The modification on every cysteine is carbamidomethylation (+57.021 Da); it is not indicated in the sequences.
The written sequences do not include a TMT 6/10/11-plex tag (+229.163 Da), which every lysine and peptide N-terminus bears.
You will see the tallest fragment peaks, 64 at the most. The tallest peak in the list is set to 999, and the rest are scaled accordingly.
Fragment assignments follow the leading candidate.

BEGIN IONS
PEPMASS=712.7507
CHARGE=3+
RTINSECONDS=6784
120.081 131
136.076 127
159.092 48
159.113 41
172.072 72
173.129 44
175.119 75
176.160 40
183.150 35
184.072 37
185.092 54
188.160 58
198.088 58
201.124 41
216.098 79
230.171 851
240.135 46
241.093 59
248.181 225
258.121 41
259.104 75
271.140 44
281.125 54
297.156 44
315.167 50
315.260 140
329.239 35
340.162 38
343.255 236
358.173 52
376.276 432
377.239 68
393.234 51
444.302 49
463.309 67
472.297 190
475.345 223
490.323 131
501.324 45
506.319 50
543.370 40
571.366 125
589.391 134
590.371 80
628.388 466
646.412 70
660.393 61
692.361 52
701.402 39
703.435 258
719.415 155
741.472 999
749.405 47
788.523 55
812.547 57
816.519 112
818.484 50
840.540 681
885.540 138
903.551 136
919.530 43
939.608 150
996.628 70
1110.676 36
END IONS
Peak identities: 120.08 immonium F | 230.17 whole tag | 297.16 VNT-H2O internal | 315.17 VNT internal | 315.26 a(1)+ | 343.26 b(1)+ | 376.28 y(1)+ | 475.35 y(2)+ | 490.32 b(2)+ | 589.39 b(3)+ | 590.37 y(3)+ | 646.41 b(4)+ | 701.40 y(4)-H2O+ | 703.44 b(5)+ | 719.42 y(4)+ | 788.52 a(6)+ | 816.52 b(6)+ | 818.48 y(5)+ | 885.54 b(7)-H2O+ | 903.55 b(7)+ | 919.53 y(6)+
Possible identities:
  IFVGGLSVNTTVEDVK 99%
Formula: C91[13C]8H164N20[15N]2O29
Precursor error: +2.8 ppm
Share of listed intensity explained: 42%
Protein match: RNA-binding protein Musashi homolog 1 (Msi1, Q61474)
Protein's organism: Mus musculus

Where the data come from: The origin of the sample is Mus musculus. The sample: material: spinal cord, Triton X-100 insoluble fraction; extract: 0.5% Triton X-100 insoluble fraction. Proteins were proteolysed with trypsin. Tandem mass spectra were obtained on Orbitrap Fusion Lumos.